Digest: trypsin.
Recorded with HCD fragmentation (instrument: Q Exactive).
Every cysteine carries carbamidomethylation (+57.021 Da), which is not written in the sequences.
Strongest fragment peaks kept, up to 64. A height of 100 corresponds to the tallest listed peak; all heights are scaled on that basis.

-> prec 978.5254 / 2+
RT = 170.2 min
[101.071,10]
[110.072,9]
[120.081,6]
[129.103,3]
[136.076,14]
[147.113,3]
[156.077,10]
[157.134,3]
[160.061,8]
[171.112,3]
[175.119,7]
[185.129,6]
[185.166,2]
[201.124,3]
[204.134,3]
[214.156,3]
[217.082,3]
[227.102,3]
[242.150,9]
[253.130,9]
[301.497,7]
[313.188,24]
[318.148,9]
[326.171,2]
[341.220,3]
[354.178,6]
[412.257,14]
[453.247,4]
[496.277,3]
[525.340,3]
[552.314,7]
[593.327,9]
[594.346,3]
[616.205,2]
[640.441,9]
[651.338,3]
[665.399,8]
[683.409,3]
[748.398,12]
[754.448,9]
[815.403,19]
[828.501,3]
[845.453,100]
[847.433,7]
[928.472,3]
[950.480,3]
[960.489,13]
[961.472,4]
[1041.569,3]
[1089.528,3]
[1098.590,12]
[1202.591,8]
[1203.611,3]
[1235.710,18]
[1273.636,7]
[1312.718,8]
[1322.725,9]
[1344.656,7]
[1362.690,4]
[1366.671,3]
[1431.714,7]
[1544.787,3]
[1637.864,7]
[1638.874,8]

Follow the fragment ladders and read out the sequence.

The 2+ precursor ion, m/z 978.5254, has neutral mass 1955.036 Da.

Starting from water plus a proton (19.018), the y series reads from the C-terminus:
y1 156.077: +137.059 = H
y2 253.130: +97.053 = P
y3 354.178: +101.048 = T
y 651.338: +297.160 = an unassigned stretch
y 748.398: +97.060 = P
y 845.453: +97.055 = P
y 960.489: +115.036 = D
y 1089.528: +129.039 = E
y 1273.636: +184.108 = a gap that fits A + L/I (order open)
y 1431.714: +158.078 = a gap that fits A + S, or G + T (order open)
y 1544.787: +113.073 = L/I
What is left from the last y ion to MH+: 411.26 = an unassigned stretch

b ions, from the N-terminus, starting at a proton (1.007):
b2 185.129: +184.122 = a gap that fits A + L/I (order open)
b3 313.188: +128.059 = Q
b4 412.257: +99.069 = V
b5 525.340: +113.083 = L/I
b7 683.409: +158.069 = a gap that fits A + S, or G + T (order open)
b8 754.448: +71.039 = A

The complement of y 1089.528 lies 113.07 from b 754.448: L/I

From these steps alone: <gap 184.122>QVL<gap 158.069>ALEDPP<gap 297.160>TPH. Mass does not tell L from I, so L stands for either.

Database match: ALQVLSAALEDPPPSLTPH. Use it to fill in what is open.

184.122 = AL (calculated 184.121)
158.069 = SA (calculated 158.069)
297.160 = PSL (calculated 297.169)
Its calculated mass is 1955.036 Da, and the precursor gives 1955.036.

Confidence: 0.99
Peak assignments: imm(Q) (101.07); imm(H) (110.07); y1 (156.08); a2 (157.13); b2 (185.13); internal LS (201.12); internal LQ-CO (214.16); internal LQ (242.15); y2 (253.13); b3 (313.19); internal LQV (341.22); y3 (354.18); b4 (412.26); internal PPSLT (496.28); b5 (525.34); internal PPPSLT (593.33); y6 (651.34); b7-H2O (665.40); b7 (683.41); y7 (748.40); b8 (754.45); y8 (845.45); y9 (960.49); y10 (1089.53); y11 (1202.59); y12 (1273.64); y14 (1431.71); y15 (1544.79)